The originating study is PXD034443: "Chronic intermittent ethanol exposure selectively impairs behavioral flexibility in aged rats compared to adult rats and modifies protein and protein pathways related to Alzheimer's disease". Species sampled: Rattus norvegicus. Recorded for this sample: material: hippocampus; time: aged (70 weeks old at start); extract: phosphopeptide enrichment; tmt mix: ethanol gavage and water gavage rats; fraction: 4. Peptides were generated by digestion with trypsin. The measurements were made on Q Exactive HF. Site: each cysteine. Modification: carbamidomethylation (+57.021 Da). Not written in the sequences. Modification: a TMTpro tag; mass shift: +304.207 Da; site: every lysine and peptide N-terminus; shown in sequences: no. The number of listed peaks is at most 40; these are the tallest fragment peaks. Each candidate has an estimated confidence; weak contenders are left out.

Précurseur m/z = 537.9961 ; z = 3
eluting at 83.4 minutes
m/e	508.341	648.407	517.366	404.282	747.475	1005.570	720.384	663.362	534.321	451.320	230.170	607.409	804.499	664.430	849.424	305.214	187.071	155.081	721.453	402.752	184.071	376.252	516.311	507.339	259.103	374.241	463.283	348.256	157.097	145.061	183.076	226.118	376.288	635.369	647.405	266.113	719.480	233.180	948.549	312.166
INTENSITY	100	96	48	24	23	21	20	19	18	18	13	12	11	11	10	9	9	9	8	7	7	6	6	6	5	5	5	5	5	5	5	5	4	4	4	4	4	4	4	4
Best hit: VIMVGSGGVGK
P(correct): 0.99
Modifications: only the fixed ones
Chemical formula: C59[13C]14H128N14[15N]4O19S
Calculated monoisotopic mass: 1610.9675 Da
Error: -0.6 ppm
Share of listed intensity explained: 71%
Backbone bonds with an ion: 10 of 10
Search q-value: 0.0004
Peak assignments: [(508.34, "y2"), (648.41, "b3"), (517.37, "b2"), (404.28, "b1"), (747.48, "b4"), (1005.57, "b8"), (451.32, "y1"), (607.41, "y3"), (804.50, "b5"), (664.43, "y4"), (305.21, "intact tag"), (721.45, "y5"), (259.10, "int(GSGG)"), (157.10, "int(VG)"), (145.06, "int(GS)"), (376.29, "a1"), (647.41, "y4-NH3"), (719.48, "a4"), (948.55, "b7")]